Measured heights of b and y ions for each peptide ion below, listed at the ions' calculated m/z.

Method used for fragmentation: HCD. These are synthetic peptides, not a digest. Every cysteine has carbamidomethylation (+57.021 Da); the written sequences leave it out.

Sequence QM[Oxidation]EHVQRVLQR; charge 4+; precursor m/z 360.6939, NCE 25
175.119 9 y1
303.178 10 y2
336.219 10 y5(2+)
345.877 41 y8(3+)
388.891 53 y9(3+)
400.248 86 y6(2+)
416.262 9 y3
437.903 33 y10(3+)
449.783 100 y7(2+)
515.330 6 y4
518.312 20 y8(2+)
542.203 1 b4
582.833 12 y9(2+)

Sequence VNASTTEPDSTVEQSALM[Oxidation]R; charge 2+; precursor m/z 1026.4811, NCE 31
175.119 7 y1
214.119 31 b2
285.156 20 b3
322.154 4 y2
372.188 7 b4
435.238 8 y3
506.276 4 y4
593.308 8 y5
675.322 12 y12(2+)
703.326 7 b7
721.366 8 y6
850.409 15 y7
949.477 9 y8
1050.525 6 y9
1137.557 16 y10
1252.584 6 y11
1349.637 100 y12
1478.679 9 y13
1579.727 13 y14
1680.775 4 y15

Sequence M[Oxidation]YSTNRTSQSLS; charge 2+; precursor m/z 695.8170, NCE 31
219.134 21 y2
311.106 80 b2
398.138 25 b3
543.238 35 b9(2+)
586.754 76 b10(2+)
870.377 24 b7
957.409 25 b8
993.496 53 y9
1080.528 100 y10
1085.468 42 b9
1172.500 48 b10

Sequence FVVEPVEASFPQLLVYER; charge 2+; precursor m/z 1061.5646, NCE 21
175.119 11 y1
247.144 22 b2
304.162 11 y2
346.213 22 b3
467.225 39 y3
475.255 56 b4
566.293 22 y4
671.376 11 b6
679.377 11 y5
800.419 17 b7
824.441 100 y14(2+)
871.456 28 b8
888.962 28 y15(2+)
938.496 11 y16(2+)
958.488 17 b9
1017.573 83 y8
1105.556 28 b10
1164.641 28 y9
1251.673 39 y10
1322.710 28 y11
1451.753 17 y12
1556.836 6 b14
1647.874 61 y14
1655.904 11 b15
1776.917 6 y15

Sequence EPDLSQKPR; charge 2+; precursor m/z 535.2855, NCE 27
272.172 100 y2
364.724 50 y6(2+)
400.267 50 y3
422.238 33 y7(2+)
470.764 83 y8(2+)
528.325 33 y4
615.357 100 y5
843.468 33 y7

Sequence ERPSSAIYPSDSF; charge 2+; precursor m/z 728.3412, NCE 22
166.086 5 y1
253.118 10 y2
286.151 5 b2
368.145 3 y3
452.730 3 b8(2+)
455.177 1 y4
501.256 3 b9(2+)
552.230 100 y5
557.268 1 b5
602.286 5 b11(2+)
628.305 4 b6
645.802 18 b12(2+)
715.293 34 y6
741.389 40 b7
828.377 1 y7
904.452 98 b8
1088.537 4 b10
1170.531 3 y11
1203.564 7 b11
1290.596 2 b12

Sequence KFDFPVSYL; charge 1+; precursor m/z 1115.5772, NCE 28
382.197 10 y3
391.198 9 b3
538.266 61 b4
578.318 100 y5
635.319 8 b5
725.387 36 y6
734.387 55 b6
821.419 42 b7
984.483 74 b8

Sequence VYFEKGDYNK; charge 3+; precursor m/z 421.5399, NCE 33
147.113 81 y1
261.156 34 y2
263.139 12 b2
362.687 16 b6(2+)
424.219 41 y3
427.206 9 y7(2+)
500.740 29 y8(2+)
539.246 7 y4
582.272 14 y9(2+)
596.267 100 y5
724.362 76 y6
853.405 58 y7
1000.473 19 y8

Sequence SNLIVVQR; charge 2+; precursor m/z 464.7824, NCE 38
175.119 93 y1
202.082 100 b2
303.178 11 y2
315.166 20 b3
402.246 28 y3
501.314 96 y4
614.398 69 y5
727.482 26 y6

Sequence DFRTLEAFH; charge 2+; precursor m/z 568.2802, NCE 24
156.077 75 y1
303.145 11 y2
374.182 9 y3
417.211 1 b7(2+)
437.233 2 y7(2+)
503.225 3 y4
510.767 100 y8(2+)
633.336 2 b5
717.357 2 y6
762.378 10 b6
833.415 16 b7
980.484 64 b8

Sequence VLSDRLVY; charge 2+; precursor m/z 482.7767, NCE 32
182.081 9 y1
213.160 10 b2
281.150 1 y2
550.335 8 y4
571.320 11 b5
665.362 4 y5
684.404 11 b6
752.394 100 y6
783.472 6 b7
865.478 24 y7